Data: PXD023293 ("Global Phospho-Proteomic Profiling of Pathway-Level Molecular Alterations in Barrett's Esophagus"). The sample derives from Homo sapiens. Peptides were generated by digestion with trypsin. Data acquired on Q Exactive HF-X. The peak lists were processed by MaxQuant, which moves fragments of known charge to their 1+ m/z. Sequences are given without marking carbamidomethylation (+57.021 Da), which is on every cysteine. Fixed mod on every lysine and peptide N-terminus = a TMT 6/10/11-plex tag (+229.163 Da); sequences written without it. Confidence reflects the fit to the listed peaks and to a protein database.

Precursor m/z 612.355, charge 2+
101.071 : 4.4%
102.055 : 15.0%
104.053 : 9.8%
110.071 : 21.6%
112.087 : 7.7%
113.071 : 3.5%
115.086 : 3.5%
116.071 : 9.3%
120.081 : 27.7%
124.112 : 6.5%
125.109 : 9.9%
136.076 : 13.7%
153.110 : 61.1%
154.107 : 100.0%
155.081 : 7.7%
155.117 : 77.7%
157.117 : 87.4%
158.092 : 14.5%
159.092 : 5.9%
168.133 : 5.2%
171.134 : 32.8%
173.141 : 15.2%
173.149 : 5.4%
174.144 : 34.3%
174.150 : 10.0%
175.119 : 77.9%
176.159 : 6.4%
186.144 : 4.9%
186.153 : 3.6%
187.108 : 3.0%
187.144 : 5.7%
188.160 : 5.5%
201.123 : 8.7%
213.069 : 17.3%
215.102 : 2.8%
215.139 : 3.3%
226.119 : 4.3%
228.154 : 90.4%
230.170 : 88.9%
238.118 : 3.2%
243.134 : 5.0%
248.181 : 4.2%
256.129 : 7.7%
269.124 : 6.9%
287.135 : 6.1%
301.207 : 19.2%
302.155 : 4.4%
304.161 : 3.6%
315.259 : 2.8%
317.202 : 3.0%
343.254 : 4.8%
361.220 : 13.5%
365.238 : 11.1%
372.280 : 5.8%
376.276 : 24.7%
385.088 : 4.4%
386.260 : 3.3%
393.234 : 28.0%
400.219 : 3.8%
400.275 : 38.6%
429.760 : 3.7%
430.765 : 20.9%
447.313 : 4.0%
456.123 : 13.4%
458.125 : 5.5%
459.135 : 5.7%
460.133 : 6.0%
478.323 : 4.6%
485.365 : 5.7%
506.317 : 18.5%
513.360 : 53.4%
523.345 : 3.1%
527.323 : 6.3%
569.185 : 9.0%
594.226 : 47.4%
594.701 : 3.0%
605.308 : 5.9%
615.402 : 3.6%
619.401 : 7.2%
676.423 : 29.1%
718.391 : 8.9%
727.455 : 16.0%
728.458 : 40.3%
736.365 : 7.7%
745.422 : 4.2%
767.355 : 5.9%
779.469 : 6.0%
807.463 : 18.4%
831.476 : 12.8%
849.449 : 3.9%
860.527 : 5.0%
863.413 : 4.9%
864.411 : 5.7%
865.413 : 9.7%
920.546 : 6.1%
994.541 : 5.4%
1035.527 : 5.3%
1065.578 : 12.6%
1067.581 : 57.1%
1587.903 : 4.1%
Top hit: YIIGMLER
Est. probability: 99%
Lower-ranked matches: nothing close
Formula: C53[13C]4H95N12[15N]O14S | Taxon: Homo sapiens | Neutral mass: 1222.695 Da | Order not fixed by the main ion series: none
Ions assigned: y1 175.119 | y2 304.161 | y5 605.308 | y6 718.391 | y7 831.476 | b1 393.234 | b2 506.317 | b3 619.401 | b4 676.423 | b5 807.463 | b6 920.546 | y1-NH3 158.092 | y2-NH3 287.135 | y3-NH3 400.219 | a1 365.238 | a2 478.323 | a5 779.469 | E immonium 102.055 | M immonium 104.053 | R-NH3 immonium 112.087 | Y immonium 136.076 | whole tag 230.170